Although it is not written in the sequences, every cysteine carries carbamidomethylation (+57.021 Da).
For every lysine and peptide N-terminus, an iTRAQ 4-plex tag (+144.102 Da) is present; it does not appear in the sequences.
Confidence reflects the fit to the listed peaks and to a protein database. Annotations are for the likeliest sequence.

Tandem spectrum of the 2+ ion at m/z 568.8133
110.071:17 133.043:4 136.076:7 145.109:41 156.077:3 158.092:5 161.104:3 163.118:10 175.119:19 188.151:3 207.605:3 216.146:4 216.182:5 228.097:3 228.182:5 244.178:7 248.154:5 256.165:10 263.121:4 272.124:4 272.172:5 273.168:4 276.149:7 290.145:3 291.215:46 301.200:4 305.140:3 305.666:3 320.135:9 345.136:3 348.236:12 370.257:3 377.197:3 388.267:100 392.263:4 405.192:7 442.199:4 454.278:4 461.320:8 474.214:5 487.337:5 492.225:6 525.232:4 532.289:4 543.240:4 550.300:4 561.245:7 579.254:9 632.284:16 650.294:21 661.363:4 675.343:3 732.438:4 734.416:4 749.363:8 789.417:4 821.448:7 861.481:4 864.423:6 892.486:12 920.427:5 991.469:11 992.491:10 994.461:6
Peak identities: whole tag at 145.109, a1 at 248.154, b1 at 276.149, y1 at 291.215, y2-H2O at 370.257, a2 at 377.197, y2 at 388.267, b2 at 405.192, b3-H2O at 474.214, y3 at 487.337, b3 at 492.225, b4-H2O at 561.245, b4 at 579.254, b5-H2O at 632.284, b5 at 650.294, y6 at 732.438, b6 at 749.363, y7 at 861.481
Candidate: MESSAVPK (confident, 99%)
Modified residues: only the fixed ones
Precursor error: -2.7 ppm
Bond coverage: 7 of 7
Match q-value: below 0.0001
Protein match: Splicing factor 3B subunit 2 (Sf3b2, Q3UJB0)
Position in protein: 396-403
Organism: Mus musculus
Precursor neutral mass: 1135.612 Da

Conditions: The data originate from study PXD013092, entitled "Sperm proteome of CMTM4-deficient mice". The biological source of the sample is Mus musculus. The sample: material: sperm; itraq mix: Cmtm4 knockout and wild type. The digestion used trypsin. The instrument was Q Exactive.